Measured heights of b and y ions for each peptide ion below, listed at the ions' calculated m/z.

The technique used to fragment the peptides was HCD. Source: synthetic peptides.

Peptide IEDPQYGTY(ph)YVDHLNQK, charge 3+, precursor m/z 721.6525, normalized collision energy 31
147.113  16 = y1
243.134  60 = b2
275.171  5 = y2
358.161  40 = b3
389.214  17 = y3
502.298  18 = y4
630.276  6 = y9++
639.357  35 = y5
680.800  13 = y10++
709.311  62 = y11++
746.336  4 = b6
754.384  31 = y6
790.843  67 = y12++
853.453  15 = y7
903.398  100 = y14++
904.405  11 = b8
960.912  16 = y15++
1016.516  24 = y8
1259.546  5 = y9
1360.593  6 = y10
1417.615  33 = y11
1580.678  11 = y12

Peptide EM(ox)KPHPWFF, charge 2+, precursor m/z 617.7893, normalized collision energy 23
166.086  22 = y1
277.085  13 = b2
313.155  57 = y2
405.180  3 = b3
461.716  13 = b7++
499.234  4 = y3
535.250  66 = b8++
553.268  21 = y8++
596.287  100 = y4
639.292  57 = b5
736.345  4 = b6
830.398  33 = y6
922.424  29 = b7
958.493  27 = y7
1069.492  7 = b8
1105.529  2 = y8

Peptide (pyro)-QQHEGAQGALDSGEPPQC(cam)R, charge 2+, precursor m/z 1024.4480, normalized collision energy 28
175.119  5 = y1
335.150  4 = y2
377.157  16 = b3
463.208  1 = y3
506.199  24 = b4
560.261  6 = y4
563.221  11 = b5
634.258  20 = b6
657.314  100 = y5
762.317  21 = b7
786.356  3 = y6
819.338  8 = b8
836.373  2 = y16++
843.378  6 = y7
890.375  14 = b9
904.903  14 = y17++
930.410  26 = y8
1003.459  11 = b10
1045.437  15 = y9
1118.486  18 = b11
1158.521  11 = y10
1205.518  3 = b12
1229.558  5 = y11
1262.540  2 = b13
1286.579  20 = y12
1391.582  35 = b14
1414.638  8 = y13
1485.675  3 = y14
1488.635  2 = b15
1542.697  10 = y15
1671.739  4 = y16

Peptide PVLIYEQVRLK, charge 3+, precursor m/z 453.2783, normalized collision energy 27
147.113  14 = y1
197.128  42 = b2
258.187  2 = y4++
260.197  7 = y2
310.213  24 = b3
322.216  4 = y5++
386.737  3 = y6++
416.298  12 = y3
423.297  18 = b4
468.269  32 = y7++
515.366  22 = y4
524.811  35 = y8++
549.819  6 = b9++
581.353  100 = y9++
586.360  12 = b5
606.361  1 = b10++
630.887  32 = y10++
643.425  29 = y5
715.403  5 = b6
772.468  21 = y6
935.531  36 = y7
1048.615  6 = y8

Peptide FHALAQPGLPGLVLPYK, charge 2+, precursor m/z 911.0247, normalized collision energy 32
147.113  9 = y1
285.135  97 = b2
310.176  11 = y2
356.172  100 = b3
407.229  68 = y3
468.259  2 = b9++
469.256  29 = b4
520.313  25 = y4
540.293  40 = b5
545.296  3 = b11++
601.838  2 = b12++
619.381  6 = y5
651.372  4 = b13++
668.352  47 = b6
732.465  2 = y6
765.404  1 = b7
789.487  1 = y7
822.426  6 = b8
837.490  3 = y16++
886.540  41 = y8
935.510  22 = b9
999.624  4 = y9
1056.645  5 = y10
1089.584  2 = b11
1153.698  73 = y11
1202.668  5 = b12
1281.757  5 = y12
1301.736  4 = b13
1352.794  15 = y13
1414.821  7 = b14
1465.878  8 = y14
1536.915  10 = y15

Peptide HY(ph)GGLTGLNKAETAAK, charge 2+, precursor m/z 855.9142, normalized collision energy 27
147.113  7 = y1
218.150  13 = y2
289.187  13 = y3
381.096  82 = b2
390.235  35 = y4
495.139  9 = b4
519.277  17 = y5
590.314  24 = y6
608.223  41 = b5
709.271  18 = b6
711.824  11 = b13++
718.409  8 = y7
747.343  33 = b14++
766.292  9 = b7
782.861  82 = b15++
787.385  100 = y15++
832.452  19 = y8
879.376  32 = b8
993.419  19 = b9
1002.558  31 = y10
1103.605  23 = y11
1121.514  21 = b10
1273.711  10 = y13
1321.594  22 = b12
1330.733  73 = y14
1493.678  13 = b14